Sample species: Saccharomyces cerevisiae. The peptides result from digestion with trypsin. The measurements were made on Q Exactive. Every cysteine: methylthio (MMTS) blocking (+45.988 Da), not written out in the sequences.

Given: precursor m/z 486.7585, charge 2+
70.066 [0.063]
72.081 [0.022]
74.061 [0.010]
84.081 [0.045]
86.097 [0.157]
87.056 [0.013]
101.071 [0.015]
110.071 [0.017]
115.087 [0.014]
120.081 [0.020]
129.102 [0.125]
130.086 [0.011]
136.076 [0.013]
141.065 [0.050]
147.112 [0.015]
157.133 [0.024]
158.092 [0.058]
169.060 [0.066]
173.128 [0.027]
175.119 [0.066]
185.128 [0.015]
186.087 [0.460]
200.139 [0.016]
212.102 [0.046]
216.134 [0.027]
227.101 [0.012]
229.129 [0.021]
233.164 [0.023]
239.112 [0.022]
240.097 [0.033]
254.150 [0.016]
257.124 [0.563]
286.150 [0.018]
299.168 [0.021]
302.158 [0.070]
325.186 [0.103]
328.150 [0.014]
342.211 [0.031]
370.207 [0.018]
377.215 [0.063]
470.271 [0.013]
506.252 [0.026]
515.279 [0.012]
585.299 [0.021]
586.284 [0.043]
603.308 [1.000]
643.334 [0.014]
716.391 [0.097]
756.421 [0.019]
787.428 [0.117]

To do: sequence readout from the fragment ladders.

From precursor m/z 486.7585 and charge 2+, the neutral mass comes to 971.502 Da.

y ions, from the C-terminus, starting at water plus a proton (19.018):
y1 175.119: +156.101 = R
y3 377.215: +202.096 = maybe A + M, or T + T; order not shown
y4 506.252: +129.037 = E
y5 603.308: +97.056 = P
y6 716.391: +113.083 = L/I
y7 787.428: +71.037 = A
Gap from the last y ion to MH+: 185.08 = maybe A + N, or G + Q; order not shown

b series read N-terminus first; origin at a proton (1.007):
b2 186.087: +185.080 = maybe A + N, or G + Q; order not shown
b3 257.124: +71.037 = A
b4 370.207: +113.083 = L/I

The steps fix (185.080 Da)ALPE(202.096 Da)R, where a mass stands for residues that they leave open. L stands for leucine or isoleucine, which have the same mass.

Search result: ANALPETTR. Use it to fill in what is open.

AN weighs 185.080, for the gap of 185.080.
TT weighs 202.095, for the gap of 202.096.
The whole peptide comes to 971.504 Da, against 971.502 measured.

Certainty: confident
Ion assignments: y5+ 603.308; b3+ 257.124; b2+ 186.087; imm L/I 86.097; y7+ 787.428; y6+ 716.391; y5++ 302.158; b2-NH3+ 169.060; y1+ 175.119; imm P 70.066; y3+ 377.215; a2+ 158.092; y5-NH3+ 586.284; b3-NH3+ 240.097; a4+ 342.211; y4+ 506.252; int(AL-CO) 157.133; b3-H2O+ 239.112; y5-H2O+ 585.299; a3+ 229.129; int(NAL) 299.168; b4+ 370.207; int(AL) 185.128; int(PET) 328.150; imm N 87.056; int(PE) 227.101; imm T 74.061